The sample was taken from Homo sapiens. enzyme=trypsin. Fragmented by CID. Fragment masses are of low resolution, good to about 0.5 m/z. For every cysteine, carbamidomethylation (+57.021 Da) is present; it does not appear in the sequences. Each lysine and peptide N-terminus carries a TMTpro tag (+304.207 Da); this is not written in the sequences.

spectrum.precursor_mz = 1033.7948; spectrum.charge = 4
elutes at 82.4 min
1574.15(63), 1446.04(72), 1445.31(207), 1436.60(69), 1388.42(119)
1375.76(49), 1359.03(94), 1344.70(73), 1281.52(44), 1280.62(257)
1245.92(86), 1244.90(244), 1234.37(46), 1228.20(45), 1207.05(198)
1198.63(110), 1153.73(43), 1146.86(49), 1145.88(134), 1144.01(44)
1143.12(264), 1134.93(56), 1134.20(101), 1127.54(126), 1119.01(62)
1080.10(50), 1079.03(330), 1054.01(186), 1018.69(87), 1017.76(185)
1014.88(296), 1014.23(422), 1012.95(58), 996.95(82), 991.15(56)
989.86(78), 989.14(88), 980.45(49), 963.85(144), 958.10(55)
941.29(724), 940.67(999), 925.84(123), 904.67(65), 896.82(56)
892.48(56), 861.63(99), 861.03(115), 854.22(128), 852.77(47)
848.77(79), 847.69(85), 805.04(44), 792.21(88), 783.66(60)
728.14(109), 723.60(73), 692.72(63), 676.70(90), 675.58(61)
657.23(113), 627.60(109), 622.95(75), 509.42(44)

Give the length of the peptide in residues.
It has 30 residues.

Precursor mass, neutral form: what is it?
Taking the proton mass 1.00728 off the m/z and then multiplying by 4 gives 4131.150 Da.

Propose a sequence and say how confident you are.
QGGQGDGIQVNSQFQQEFPSLQAAGDQEKK
Posterior probability: 99%

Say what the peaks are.
m/z 1012.95: y3
m/z 657.23: y6^2+
m/z 692.72: y7^2+
m/z 728.14: y8^2+
m/z 792.21: y9^2+
m/z 892.48: y11^2+
m/z 940.67: y12^2+
m/z 1014.23: y13^2+
m/z 1079.03: y14^2+
m/z 1143.12: y15^2+
m/z 1207.05: y16^2+
m/z 1280.62: y17^2+
m/z 854.22: y17^3+
m/z 1344.70: y18^2+
m/z 896.82: y18^3+
m/z 963.85: y20^3+
m/z 996.95: y21^3+
m/z 1234.37: y29^3+
m/z 675.58: b4
m/z 847.69: b6
m/z 904.67: b7
m/z 1017.76: b8
m/z 1145.88: b9
m/z 1244.90: b10
m/z 1359.03: b11
m/z 1446.04: b12
m/z 1574.15: b13
m/z 989.14: b16^2+
m/z 1054.01: b17^2+
m/z 1127.54: b18^2+
m/z 1018.69: b8 isotope
m/z 1146.86: b9 isotope
m/z 1245.92: b10 isotope

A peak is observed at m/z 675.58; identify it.
The peak at m/z 675.58 comes from b4, that is, the first 4 residues (QGGQ), charge 1+.

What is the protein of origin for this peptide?
Protein PRRC2C (PRRC2C, Q9Y520), residues 126 to 155.

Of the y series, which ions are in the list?
y3, y6, y7, y8, y9, y11, y12, y13, y14, y15, y16, y17, y18, y20, y21 and y29.

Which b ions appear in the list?
b4, b6, b7, b8, b9, b10, b11, b12, b13, b16, b17 and b18.